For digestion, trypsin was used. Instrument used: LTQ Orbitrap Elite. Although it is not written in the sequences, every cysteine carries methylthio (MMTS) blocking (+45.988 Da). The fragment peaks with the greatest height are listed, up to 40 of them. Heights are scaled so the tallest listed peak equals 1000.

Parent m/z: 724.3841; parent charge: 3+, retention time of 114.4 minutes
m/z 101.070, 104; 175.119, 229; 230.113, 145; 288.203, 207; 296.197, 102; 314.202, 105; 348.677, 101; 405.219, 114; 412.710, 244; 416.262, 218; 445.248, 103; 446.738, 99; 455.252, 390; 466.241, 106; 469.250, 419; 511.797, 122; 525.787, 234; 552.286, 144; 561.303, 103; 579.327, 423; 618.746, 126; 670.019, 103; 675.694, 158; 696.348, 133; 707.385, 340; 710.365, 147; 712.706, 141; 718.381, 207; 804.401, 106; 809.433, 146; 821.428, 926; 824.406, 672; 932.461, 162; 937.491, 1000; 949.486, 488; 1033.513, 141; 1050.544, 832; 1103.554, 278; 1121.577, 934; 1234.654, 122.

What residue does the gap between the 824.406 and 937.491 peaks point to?
The step is 113.085; leucine or isoleucine (L/I) has residue mass 113.084 and matches it.

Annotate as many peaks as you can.
y1 at 175.119, y2 at 288.203, y3 at 416.262, y4 at 579.327, y5 at 707.385, y6 at 821.428, y7 at 949.486, y8 at 1050.544, y9 at 1121.577, y10 at 1234.654, b7 at 710.365, b8 at 824.406, b8^2+ at 412.710, b9 at 937.491, b9^2+ at 469.250, b10^2+ at 525.787, b11^2+ at 561.303, y6-NH3 at 804.401, y7-NH3 at 932.461, y8-NH3 at 1033.513, y9-H2O at 1103.554, y9-H2O^2+ at 552.286, a2 at 101.070, parent-H2O^3+ at 718.381, int(TQ) at 230.113, int(PSHFLN) at 696.348

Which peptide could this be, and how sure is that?
* GAPSHFLNILATQNQYQLR, probability 0.99